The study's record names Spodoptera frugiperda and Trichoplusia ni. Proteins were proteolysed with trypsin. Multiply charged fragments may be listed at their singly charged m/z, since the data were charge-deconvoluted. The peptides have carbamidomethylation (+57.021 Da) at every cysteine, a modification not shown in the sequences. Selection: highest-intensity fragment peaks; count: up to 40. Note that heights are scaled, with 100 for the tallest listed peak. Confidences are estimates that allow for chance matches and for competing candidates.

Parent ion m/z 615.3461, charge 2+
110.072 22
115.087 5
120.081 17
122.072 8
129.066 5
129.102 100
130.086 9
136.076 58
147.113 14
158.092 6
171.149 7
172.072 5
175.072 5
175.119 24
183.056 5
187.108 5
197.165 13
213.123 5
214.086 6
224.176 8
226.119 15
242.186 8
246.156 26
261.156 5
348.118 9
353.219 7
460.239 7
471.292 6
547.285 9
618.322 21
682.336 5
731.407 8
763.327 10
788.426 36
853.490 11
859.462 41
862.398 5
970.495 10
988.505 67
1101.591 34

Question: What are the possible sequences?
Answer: KLEAGLATAEAR (secure, 99%)

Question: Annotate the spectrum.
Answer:
- 129.066: AG internal
- 158.092: y_1-NH3+
- 175.119: y_1+
- 224.176: b_2-H2O+
- 242.186: b_2+
- 246.156: y_2+
- 353.219: b_3-H2O+
- 547.285: y_5+
- 618.322: y_6+
- 731.407: y_7+
- 788.426: y_8+
- 859.462: y_9+
- 970.495: y_10-H2O+
- 988.505: y_10+
- 1101.591: y_11+

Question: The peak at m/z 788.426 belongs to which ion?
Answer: Peak at m/z 788.426, assigned y_8+: the last 8 residues (GLATAEAR), charge 1+.